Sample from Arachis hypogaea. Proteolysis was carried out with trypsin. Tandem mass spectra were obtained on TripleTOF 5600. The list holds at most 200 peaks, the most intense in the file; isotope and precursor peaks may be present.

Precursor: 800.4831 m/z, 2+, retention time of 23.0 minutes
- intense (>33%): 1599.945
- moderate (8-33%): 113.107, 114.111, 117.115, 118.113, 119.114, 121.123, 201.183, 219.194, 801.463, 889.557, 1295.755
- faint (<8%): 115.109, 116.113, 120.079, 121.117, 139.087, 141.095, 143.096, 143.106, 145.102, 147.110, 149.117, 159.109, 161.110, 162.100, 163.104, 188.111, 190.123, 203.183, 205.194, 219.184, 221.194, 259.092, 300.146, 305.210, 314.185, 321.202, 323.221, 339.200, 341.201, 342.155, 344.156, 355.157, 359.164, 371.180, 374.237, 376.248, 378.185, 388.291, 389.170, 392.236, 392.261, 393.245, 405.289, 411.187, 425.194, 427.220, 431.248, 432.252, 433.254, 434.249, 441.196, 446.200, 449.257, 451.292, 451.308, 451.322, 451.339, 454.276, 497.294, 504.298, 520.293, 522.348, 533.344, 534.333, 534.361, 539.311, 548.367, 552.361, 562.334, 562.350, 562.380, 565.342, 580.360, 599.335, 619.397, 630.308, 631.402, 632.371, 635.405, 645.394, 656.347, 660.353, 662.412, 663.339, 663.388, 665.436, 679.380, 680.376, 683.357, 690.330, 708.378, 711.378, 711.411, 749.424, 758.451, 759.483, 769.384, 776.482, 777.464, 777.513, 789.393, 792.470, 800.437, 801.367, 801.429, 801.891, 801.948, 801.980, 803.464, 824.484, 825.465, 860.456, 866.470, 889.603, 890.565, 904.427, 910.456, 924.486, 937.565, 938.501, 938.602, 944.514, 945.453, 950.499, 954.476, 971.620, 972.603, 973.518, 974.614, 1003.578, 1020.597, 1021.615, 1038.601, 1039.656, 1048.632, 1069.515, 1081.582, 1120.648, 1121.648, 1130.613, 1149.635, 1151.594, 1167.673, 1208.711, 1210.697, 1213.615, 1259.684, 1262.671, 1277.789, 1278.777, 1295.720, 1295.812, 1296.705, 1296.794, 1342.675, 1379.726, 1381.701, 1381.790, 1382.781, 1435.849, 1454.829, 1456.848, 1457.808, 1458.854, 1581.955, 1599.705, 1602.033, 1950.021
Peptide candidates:
* (+304.21)-SGITIIMEK(+304.21) - 0.99
Modified residues: an iTRAQ 8-plex tag on the N-terminus and an iTRAQ 8-plex tag on K9
Chemical formula: C57[13C]14H126N16[15N]2O20S
Error: -0.7 ppm
Share of listed intensity explained: 40%
Bond coverage: 8 of 8
Precursor neutral mass: 1598.952 Da
Residues whose order the peaks leave open: none
Annotated peaks: 113.107 reporter ion, 114.111 reporter ion, 115.109 reporter ion, 116.113 reporter ion, 117.115 reporter ion, 118.113 reporter ion, 119.114 reporter ion, 121.117 reporter ion, 305.210 cleaved tag, 392.236 b1, 431.248 b2-18, 449.257 b2, 451.322 y1, 534.361 a3, 562.350 b3, 580.360 y2, 645.394 b4-18, 663.388 b4, 711.411 y3, 776.482 b5, 824.484 y4, 889.557 b6, 890.565 b6 M+1, 937.565 y5, 1020.597 b7, 1038.601 y6, 1121.648 a8, 1149.635 b8, 1208.711 y8, 1599.945 precursor